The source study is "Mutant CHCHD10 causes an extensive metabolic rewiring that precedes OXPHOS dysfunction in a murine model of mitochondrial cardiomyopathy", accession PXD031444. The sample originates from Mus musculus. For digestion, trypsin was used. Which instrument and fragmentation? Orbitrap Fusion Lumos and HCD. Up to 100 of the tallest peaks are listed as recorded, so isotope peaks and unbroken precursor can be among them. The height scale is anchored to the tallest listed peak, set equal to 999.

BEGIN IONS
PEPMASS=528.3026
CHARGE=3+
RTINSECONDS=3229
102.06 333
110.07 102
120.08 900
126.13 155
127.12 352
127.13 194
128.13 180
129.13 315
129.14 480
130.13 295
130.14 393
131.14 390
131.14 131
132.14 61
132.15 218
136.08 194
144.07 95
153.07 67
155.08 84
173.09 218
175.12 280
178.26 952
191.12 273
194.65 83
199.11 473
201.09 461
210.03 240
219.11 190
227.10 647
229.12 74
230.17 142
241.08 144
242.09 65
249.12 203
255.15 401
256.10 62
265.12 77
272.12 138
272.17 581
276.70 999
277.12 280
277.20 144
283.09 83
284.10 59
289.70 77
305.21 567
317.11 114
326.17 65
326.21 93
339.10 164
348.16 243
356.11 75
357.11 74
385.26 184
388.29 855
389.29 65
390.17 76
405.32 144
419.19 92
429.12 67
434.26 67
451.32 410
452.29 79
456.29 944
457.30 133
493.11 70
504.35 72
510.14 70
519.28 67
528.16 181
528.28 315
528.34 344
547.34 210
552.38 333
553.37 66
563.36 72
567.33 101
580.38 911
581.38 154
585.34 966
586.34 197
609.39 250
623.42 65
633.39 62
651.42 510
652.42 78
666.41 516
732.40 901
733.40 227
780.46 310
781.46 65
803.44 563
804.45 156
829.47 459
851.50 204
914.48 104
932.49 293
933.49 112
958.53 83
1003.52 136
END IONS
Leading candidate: K[TMTpro]FAEAFEAIPR [confident, 99%]
Modifications: a TMTpro tag on K1
Mass error: +1.3 ppm
Matched intensity: 61%
Bond coverage: 9 of 10
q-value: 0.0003
Residues whose order the peaks leave open: K1-F2
Annotation: 175.12 = y(1), 272.17 = y(2), 385.26 = y(3), 456.29 = y(4), 585.34 = y(5), 732.40 = y(6), 803.44 = y(7), 932.49 = y(8), 1003.52 = y(9), 580.38 = b(2), 651.42 = b(3), 326.21 = b(3)++, 780.46 = b(4), 851.50 = b(5), 255.15 = y(2)-NH3, 567.33 = y(5)-H2O, 914.48 = y(8)-H2O, 563.36 = b(2)-NH3, 405.32 = a(1), 623.42 = a(3), 173.09 = internal AE-CO, 191.12 = internal FA-CO, 201.09 = internal AE, 219.11 = internal FA, 249.12 = internal FE-CO, 272.12 = internal AEA, 277.12 = internal FE, 348.16 = internal FAE, 419.19 = internal FAEA, 102.06 = immonium E, 120.08 = immonium F, 305.21 = intact tag, 126.13 = reporter ion, 127.12 = reporter ion, 127.13 = reporter ion, 128.13 = reporter ion, 129.13 = reporter ion, 129.14 = reporter ion, 130.13 = reporter ion, 130.14 = reporter ion, 131.14 = reporter ion, 131.14 = reporter ion, 132.14 = reporter ion, 132.15 = reporter ion, 457.30 = y(4) M+1, 581.38 = b(2) M+1, 586.34 = y(5) M+1, 652.42 = b(3) M+1, 733.40 = y(6) M+1, 781.46 = b(4) M+1, 804.45 = y(7) M+1, 933.49 = y(8) M+1